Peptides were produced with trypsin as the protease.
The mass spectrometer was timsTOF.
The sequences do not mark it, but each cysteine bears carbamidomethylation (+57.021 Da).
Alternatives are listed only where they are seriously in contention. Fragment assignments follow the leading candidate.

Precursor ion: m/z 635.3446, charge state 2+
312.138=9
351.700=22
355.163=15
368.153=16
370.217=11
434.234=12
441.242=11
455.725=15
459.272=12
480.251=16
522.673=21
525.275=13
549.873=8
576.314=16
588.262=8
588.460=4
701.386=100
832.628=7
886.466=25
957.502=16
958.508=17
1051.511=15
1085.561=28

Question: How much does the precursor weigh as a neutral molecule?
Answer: By the relation M = (m/z − 1.00728) × 2, M is 1268.675 Da.

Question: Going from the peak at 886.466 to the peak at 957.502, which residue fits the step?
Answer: Observed difference: 71.036. Matching residue: alanine (A). Residue mass: 71.037.

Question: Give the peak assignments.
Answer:
434.234,y4
701.386,y7 +PGL
886.466,y9 +GQ
957.502,y10 +A
1085.561,y11 +Q
441.242,b5
958.508,y10 iso1

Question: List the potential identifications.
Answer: ALQAGQPGLTSAR
ID confidence: 0.99